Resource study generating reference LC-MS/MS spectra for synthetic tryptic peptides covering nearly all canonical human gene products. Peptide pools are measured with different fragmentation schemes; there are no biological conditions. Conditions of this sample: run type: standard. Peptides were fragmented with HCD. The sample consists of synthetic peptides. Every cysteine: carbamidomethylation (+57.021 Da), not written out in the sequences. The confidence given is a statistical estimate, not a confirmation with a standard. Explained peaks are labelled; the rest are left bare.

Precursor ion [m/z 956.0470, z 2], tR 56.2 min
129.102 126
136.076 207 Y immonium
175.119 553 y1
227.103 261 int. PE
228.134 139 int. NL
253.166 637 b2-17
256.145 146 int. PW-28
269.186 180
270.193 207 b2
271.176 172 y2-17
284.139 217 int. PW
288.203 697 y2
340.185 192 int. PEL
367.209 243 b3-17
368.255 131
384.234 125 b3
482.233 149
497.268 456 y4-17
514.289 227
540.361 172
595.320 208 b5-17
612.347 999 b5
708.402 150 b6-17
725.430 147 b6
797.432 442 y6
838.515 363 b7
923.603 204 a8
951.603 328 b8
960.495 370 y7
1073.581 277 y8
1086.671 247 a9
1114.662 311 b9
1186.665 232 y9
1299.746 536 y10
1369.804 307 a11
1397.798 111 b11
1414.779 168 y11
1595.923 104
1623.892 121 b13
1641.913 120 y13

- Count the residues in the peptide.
  Residue count: 15.

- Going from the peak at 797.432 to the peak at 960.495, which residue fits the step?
  Subtraction gives 163.063, which matches the residue mass of tyrosine (Y) (163.063).

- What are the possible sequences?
  LRNLDLLIYPWPELR (confidence 0.99)

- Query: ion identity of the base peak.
  m/z 612.347 is assigned as b5, that is, the first 5 residues (LRNLD), charge 1+.

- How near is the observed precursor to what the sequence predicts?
  Theory gives m/z 956.0462; the error is then +0.9 ppm.

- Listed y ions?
  y1, y2, y6, y7, y8, y9, y10, y11 and y13.